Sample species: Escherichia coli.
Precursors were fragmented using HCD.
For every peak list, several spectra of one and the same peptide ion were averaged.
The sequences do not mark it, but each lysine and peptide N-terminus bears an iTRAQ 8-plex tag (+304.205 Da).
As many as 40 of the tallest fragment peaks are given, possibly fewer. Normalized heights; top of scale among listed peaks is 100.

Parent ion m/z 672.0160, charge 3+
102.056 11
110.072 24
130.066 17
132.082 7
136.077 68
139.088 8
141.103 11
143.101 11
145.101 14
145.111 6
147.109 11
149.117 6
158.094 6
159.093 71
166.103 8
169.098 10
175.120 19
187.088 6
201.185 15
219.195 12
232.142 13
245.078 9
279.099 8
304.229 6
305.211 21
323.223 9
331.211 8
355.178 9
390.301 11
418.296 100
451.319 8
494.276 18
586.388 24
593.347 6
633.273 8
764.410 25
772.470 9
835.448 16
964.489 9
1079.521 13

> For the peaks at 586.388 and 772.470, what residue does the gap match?
The gap is 186.082, which matches tryptophan (W), residue mass 186.079.

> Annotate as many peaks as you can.
102.056,immonium E
136.077,immonium Y
141.103,int(PA-CO)
158.094,y1-NH3
159.093,immonium W
169.098,int(PA)
175.120,y1
232.142,y2
245.078,int(DE)
279.099,int(YD)
305.211,cleaved tag
331.211,y3
355.178,int(PAW)
390.301,a1
418.296,b1
494.276,y4
586.388,b3
593.347,y5
633.273,int(PAWYD)
764.410,y7
772.470,b4
835.448,y8
964.489,y9
1079.521,y10

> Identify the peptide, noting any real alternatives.
IPAWYDEAGNVYVGR
Posterior probability: 99%

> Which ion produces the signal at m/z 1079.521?
Assignment for m/z 1079.521: y10, i.e. the last 10 residues (DEAGNVYVGR), charge 1+.